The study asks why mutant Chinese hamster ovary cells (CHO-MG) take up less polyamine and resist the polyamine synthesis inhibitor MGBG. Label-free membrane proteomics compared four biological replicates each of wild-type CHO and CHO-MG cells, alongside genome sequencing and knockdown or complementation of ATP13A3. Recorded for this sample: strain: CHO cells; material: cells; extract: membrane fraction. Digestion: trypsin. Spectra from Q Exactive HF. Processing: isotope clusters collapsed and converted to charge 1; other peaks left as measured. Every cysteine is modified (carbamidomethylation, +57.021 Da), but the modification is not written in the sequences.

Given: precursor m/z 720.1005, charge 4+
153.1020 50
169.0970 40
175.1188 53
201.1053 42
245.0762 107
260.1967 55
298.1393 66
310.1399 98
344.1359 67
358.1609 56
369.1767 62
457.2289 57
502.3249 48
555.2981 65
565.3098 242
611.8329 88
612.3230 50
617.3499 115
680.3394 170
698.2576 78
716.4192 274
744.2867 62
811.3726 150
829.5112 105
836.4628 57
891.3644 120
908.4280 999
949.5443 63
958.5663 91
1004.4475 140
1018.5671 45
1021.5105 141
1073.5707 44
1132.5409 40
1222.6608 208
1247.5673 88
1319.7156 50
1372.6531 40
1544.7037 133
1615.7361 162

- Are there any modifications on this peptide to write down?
  No, none.

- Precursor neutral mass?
  With 1.00728 as the proton mass, (m/z − 1.00728) × 4 = 2876.373 Da.

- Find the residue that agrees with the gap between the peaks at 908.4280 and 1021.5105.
  The spacing comes out at 113.0825. That corresponds to leucine or isoleucine (L/I), residue mass 113.0841.

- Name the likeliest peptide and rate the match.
  DQHDTFFLKDPAEALQLPMDYVQR
Est. probability: 0.99
Other possibilities: -

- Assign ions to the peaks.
  908.43	y7
565.31	y4
680.34	y5
1615.74	b14
811.37	y6
1021.51	y8
1004.45	b8
1544.70	b13
891.36	b7
1247.57	b10
298.14	internal-PAE
744.29	b6
369.18	internal-PAEA
175.12	y1
1132.54	b9
169.10	internal-PA

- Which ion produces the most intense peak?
  The ion observed at m/z 908.4280 is y7. It represents the last 7 residues (PMDYVQR), charge 1+.

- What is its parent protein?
  Phenylalanine--tRNA ligase alpha subunit (Farsa, G3HCX7), residues 272 to 295.

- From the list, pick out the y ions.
  y1, y4, y5, y6, y7 and y8.